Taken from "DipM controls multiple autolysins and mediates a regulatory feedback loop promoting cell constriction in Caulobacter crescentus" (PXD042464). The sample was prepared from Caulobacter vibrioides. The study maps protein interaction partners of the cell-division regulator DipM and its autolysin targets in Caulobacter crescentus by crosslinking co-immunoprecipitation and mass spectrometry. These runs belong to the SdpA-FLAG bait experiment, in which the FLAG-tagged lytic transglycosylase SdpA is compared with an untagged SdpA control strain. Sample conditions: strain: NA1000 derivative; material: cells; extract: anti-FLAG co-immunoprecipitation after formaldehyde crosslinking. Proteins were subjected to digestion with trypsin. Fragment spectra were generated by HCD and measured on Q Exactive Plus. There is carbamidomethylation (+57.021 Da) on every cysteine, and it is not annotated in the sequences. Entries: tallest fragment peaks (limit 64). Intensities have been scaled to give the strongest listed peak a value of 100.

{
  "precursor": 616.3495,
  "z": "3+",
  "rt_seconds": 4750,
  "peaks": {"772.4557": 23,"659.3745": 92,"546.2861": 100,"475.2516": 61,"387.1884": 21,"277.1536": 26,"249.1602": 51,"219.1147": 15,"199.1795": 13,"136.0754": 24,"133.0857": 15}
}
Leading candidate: YILQPEIFALLAAQEK, probability 90%
Modifications: none; Molecular formula: C88H139N19O24; Precursor error: +1.4 ppm; Bond coverage: 5 of 15; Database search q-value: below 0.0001; From protein: UTP--glucose-1-phosphate uridylyltransferase (CCNA_03752, A0A0H3CCD6); Precursor neutral mass: 1846.027 Da; Order not shown by the fragments: Y1-I2, L3-A9, A13-K16
Annotated peaks:
y4 475.2516
y5 546.2861
y6 659.3745
y7 772.4557
b2 277.1536
y3-17 387.1884
a2 249.1602
FA internal 219.1147
imm(Y) 136.0754